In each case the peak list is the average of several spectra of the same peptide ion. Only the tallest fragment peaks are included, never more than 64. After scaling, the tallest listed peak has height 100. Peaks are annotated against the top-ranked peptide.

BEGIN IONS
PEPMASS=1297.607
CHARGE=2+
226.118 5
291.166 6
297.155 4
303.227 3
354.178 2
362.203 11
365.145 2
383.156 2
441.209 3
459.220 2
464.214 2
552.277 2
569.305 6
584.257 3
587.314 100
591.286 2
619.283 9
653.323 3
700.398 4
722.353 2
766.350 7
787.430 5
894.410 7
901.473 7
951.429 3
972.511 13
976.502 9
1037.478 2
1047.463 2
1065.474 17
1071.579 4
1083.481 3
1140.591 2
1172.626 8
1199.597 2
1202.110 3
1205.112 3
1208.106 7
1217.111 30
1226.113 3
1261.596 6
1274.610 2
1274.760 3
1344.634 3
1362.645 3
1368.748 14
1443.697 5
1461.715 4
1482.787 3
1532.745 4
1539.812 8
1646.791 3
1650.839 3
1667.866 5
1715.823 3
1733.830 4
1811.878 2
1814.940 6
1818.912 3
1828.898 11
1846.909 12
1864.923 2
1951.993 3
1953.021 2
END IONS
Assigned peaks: y3 +GSK at 291.17; y4 +A at 362.20; y6 +PQ at 587.31; y7 +I at 700.40; y8 +S at 787.43; y9 +N at 901.47; y10 +A at 972.51; y11 +V at 1071.58; y12 +T at 1172.63; y14 +PV at 1368.75; y15 +N at 1482.79; y16 +G at 1539.81; y17 +Q at 1667.87; y18 +F at 1814.94; y19 +H at 1951.99; y19++ at 976.50; y22++ +QTV at 1140.59; y6-H2O at 569.31; y17-NH3 at 1650.84; PQ internal at 226.12; PQA internal at 297.16; PQAG internal at 354.18; PQAGS internal at 441.21; y19 isotope at 1953.02
What it could be:
- M[Oxidation]S[Phospho]QTVHFQGNPVTVANSIPQAGSK [80%]
- M[Oxidation]SQT[Phospho]VHFQGNPVTVANSIPQAGSK [20%]
The peaks do not settle the modification site.
Organism: Escherichia coli

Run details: In terms of species, the sample is from Escherichia coli. MS/MS fragmentation: HCD.